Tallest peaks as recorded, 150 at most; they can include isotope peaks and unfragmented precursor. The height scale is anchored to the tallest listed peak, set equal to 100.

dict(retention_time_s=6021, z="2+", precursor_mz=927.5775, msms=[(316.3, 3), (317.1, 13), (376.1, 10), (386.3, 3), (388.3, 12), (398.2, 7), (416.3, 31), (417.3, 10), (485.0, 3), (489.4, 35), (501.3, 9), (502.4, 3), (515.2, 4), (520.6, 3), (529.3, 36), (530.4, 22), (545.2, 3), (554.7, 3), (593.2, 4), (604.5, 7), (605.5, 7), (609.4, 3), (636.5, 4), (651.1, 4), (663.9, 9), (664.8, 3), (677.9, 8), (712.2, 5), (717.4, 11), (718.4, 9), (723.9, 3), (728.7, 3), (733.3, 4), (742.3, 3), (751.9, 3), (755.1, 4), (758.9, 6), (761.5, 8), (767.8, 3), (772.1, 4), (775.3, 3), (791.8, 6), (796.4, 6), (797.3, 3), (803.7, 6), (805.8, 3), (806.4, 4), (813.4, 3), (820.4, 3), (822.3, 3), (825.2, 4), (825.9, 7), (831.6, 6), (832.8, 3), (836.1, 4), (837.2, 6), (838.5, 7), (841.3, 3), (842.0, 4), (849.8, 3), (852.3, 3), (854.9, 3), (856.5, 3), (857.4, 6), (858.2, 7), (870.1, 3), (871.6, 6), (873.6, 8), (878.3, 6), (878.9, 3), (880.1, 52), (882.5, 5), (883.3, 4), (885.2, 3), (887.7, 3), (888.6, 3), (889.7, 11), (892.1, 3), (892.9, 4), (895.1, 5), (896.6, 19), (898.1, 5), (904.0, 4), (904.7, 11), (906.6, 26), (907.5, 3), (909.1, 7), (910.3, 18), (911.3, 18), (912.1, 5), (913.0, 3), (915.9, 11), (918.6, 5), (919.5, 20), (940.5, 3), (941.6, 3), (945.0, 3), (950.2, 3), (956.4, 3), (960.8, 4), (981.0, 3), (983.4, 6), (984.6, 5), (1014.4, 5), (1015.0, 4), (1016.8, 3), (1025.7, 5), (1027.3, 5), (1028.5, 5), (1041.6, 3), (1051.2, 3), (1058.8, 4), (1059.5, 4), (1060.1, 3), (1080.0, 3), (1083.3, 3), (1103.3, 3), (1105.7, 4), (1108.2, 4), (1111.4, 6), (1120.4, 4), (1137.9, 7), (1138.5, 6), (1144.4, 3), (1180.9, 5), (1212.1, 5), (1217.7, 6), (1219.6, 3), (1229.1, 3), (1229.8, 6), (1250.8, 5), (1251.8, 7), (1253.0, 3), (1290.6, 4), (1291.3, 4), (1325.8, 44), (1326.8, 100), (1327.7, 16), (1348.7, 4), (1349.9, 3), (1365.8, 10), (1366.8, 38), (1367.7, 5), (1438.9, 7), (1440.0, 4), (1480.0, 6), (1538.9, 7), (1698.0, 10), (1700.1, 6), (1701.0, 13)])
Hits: {"(tmt)-SVIPGLNNIIDIK(tmt)": "very high"}
Molecular formula: C79[13C]8H150N18[15N]2O23
Calculated mass: 1853.1392 Da
Precursor mass error: +0.7 ppm
Bond coverage: 9 of 12
Protein: BPI fold-containing family A member 1 (BPIFA1, Q9NP55)
Location: 97-109
Observed mass: 1853.140 Da
Termini: one end was not made by the enzyme
Residues whose order the peaks leave open: P4-L6, N8-I9
Matched peaks:
ion	m/z
b1	317.1
y1	376.1
a2	388.3
b2-18	398.2
b2	416.3
b2 13C	417.3
y2	489.4
a3	501.3
b3	529.3
y3	604.5
y10^2	663.9
y4	717.4
b6	796.4
b6 13C	797.3
b7	910.3
precursor-17^2	919.5
b10	1250.8
y10	1325.8
b11-17	1348.7
b11-17 13C	1349.9
b11	1365.8
y11	1438.9
y11 13C	1440.0

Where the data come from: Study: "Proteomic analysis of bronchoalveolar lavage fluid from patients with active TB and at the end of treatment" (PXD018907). Sample source (organism): Homo sapiens. Exploratory study of the host proteome in bronchoalveolar lavage fluid supernatant from tuberculosis patients, comparing active pretreatment TB cases with clinically cured patients at the end of standard 6-month therapy (one of whom later relapsed). All ten patient samples were multiplexed in a single TMT 10-plex set and fractionated into 10 fractions before LC-MS. Conditions of this sample: material: bronchoalveolar lavage fluid supernatant; mixed groups: active TB pretreatment and end of treatment in one TMT set; extract: albumin and IgG depleted, C18 StageTip fractionated peptides; fraction: fraction 9. Digestion of the proteins employed trypsin. Instrument used: Orbitrap Fusion Lumos. Fragmentation used: CID. Fragment m/z values are accurate only to about 0.5.